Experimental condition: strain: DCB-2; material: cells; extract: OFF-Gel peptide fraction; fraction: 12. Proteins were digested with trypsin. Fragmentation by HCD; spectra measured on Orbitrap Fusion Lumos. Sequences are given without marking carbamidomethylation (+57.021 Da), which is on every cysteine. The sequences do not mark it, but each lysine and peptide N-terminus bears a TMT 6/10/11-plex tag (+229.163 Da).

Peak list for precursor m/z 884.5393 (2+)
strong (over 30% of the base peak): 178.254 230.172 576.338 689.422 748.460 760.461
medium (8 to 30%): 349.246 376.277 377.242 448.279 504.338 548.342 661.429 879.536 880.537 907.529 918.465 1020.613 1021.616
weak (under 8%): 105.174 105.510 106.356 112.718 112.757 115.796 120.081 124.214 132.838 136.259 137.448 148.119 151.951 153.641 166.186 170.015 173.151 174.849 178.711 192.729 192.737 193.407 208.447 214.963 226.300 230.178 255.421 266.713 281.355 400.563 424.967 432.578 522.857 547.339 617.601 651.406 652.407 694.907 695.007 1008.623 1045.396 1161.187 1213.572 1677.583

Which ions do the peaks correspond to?
376.277 [y1 +K], 504.338 [y3 +GA], 651.406 [y4 +F], 748.460 [y5 +P], 1008.623 [y7 +FI], 377.242 [b1 +F], 448.279 [b2 +A], 576.338 [b3 +Q], 689.422 [b4 +L], 760.461 [b5 +A], 907.529 [b6 +F], 1020.613 [b7 +I], 349.246 [a1], 548.342 [a3], 661.429 [a4], 879.536 [a6], 120.081 [imm(F)], 230.172 [whole tag], 880.537 [a6 isotope]

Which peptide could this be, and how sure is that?
FAQLAFIPFGAK (confident)

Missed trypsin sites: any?
None.

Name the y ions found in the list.
y1, y3, y4, y5 and y7.

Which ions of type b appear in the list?
b1, b2, b3, b4, b5, b6 and b7.

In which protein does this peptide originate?
Inner membrane component domain-containing protein (Dhaf_2585, B8FVA3), residues 107 to 118.